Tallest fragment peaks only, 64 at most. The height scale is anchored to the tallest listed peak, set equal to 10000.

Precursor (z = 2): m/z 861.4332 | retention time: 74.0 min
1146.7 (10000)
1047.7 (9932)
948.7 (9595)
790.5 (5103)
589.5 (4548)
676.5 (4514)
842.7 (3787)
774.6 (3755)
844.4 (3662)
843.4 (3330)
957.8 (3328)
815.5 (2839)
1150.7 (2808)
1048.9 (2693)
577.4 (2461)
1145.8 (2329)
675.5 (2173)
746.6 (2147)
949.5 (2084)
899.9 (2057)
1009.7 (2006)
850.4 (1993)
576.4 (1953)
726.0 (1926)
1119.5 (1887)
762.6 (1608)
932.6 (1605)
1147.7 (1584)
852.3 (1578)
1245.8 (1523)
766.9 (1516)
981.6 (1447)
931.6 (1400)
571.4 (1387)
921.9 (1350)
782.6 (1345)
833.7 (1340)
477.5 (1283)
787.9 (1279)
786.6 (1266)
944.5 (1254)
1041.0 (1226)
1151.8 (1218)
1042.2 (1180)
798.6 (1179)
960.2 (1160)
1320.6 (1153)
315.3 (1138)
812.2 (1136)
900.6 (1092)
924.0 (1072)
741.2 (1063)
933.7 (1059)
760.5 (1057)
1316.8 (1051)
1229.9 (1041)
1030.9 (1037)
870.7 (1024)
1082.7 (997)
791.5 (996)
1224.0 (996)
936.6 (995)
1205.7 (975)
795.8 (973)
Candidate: YELAVVVSANVDDEAK (confidence 99%)
Calculated mass: 1720.8519 Da
Mass error: -0.1 ppm
Bonds covered: 8 of 15
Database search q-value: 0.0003
From protein: Small ribosomal subunit protein bS6 (rpsF, A0A1M5Y0I8)
Residues: 4-19
Observed mass: 1720.852 Da
Residues the ladder does not order: Y1-L3, S8-A9, D12-K16
Assignments: y11 1146.7; y10 1047.7; y9 948.7; y7 790.5; y6 676.5; b7 774.6; y10 isotope 1048.9; y5 577.4; b11 1145.8; b6 675.5; a7 746.6; y9 isotope 949.5; b5 576.4; b9 932.6; y11 isotope 1147.7; y12 1245.8; y9-NH3 931.6; b4 477.5; b9 isotope 933.7; y13 1316.8; y7 isotope 791.5

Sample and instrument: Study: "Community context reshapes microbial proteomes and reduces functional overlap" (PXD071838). Seven gut bacterial species were grown in YCFA medium with wheat straw fiber or fructose as single cultures, pairwise cultures and four-member consortia to test how community partners reshape each species' proteome. Cell pellets and culture supernatants were profiled by GeLC-MS/MS or fractionated shotgun proteomics. Proteins were proteolysed with trypsin. Fragmentation | CID. MS2 resolution: low (0.5 m/z tolerance).